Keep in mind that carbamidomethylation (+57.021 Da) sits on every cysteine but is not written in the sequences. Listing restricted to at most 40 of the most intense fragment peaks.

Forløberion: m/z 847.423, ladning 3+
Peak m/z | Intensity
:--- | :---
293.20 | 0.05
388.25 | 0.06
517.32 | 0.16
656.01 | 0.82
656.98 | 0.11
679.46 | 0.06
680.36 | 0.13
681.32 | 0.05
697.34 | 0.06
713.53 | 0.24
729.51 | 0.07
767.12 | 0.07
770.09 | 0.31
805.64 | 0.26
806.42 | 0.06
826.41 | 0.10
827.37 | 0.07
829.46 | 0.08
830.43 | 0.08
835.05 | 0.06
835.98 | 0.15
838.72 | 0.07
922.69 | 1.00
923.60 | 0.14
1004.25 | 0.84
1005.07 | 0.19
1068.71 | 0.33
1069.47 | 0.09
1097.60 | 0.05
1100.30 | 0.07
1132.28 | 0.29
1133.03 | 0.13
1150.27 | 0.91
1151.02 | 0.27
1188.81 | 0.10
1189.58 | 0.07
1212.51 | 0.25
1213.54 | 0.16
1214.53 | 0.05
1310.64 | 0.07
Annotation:
517.32  y4
729.51  y6
656.01  y11^2
713.53  y12^2
770.09  y13^2
805.64  y14^2
922.69  y16^2
1004.25  y17^2
1068.71  y18^2
1150.27  y19^2
767.12  y19^3
697.34  b5
388.25  b3-NH3
679.46  b5-H2O
680.36  b5-NH3
1097.60  b9-H2O
1212.51  b10-H2O
1132.28  b19-H2O^2
1188.81  b20-H2O^2
826.41  b6-H2O or y7-NH3
681.32  b5-NH3 M+1
Likeliest peptide: QLYEYFSALDPIQENPDKELK
Certainty: 0.70
Not ruled out: QLYEYFSAIDPIQENPDKELK - 0.25
Neutral mass: 2539.247 Da

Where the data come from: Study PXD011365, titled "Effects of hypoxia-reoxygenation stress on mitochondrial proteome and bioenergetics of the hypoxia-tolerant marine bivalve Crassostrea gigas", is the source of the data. The sample is from Magallana gigas. Experimental condition: material: gill mitochondria; extract: phosphoprotein-enriched mitochondrial proteins. The proteins had been digested by trypsin. Fragment m/z values are accurate only to about 0.5.